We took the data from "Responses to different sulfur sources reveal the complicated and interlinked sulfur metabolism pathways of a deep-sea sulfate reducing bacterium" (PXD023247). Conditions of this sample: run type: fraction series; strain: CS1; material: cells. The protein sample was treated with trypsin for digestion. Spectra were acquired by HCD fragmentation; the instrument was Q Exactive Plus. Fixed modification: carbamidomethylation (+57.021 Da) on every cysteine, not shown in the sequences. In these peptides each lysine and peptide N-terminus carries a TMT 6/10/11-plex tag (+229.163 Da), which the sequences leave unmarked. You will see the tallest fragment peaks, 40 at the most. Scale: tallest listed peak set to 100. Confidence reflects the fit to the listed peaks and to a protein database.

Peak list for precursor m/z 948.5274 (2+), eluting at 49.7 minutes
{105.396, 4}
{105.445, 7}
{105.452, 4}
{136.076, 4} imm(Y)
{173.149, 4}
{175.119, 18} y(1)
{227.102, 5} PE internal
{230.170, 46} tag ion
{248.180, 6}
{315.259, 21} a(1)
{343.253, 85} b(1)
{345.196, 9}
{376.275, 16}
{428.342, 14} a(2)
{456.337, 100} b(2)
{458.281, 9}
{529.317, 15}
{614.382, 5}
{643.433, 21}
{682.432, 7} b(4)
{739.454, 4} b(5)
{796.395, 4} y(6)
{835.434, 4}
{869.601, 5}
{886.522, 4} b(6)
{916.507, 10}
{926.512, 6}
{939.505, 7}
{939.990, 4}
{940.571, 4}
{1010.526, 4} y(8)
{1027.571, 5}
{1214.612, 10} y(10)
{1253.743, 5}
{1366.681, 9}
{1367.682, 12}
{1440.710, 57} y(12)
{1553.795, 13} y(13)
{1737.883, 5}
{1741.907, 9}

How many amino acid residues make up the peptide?
It has 14 residues.

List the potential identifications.
LLPEGFTLTTQQYR
Estimated probability: 0.99
Likely interfering peptide: RLDAINDLIPGLK, charge 2, m/z 948.59; its peaks: y(1) 376.275, b(3) 614.382, y(4) 643.433, y(6) 869.601, b(7) 1027.571, b(9) 1253.743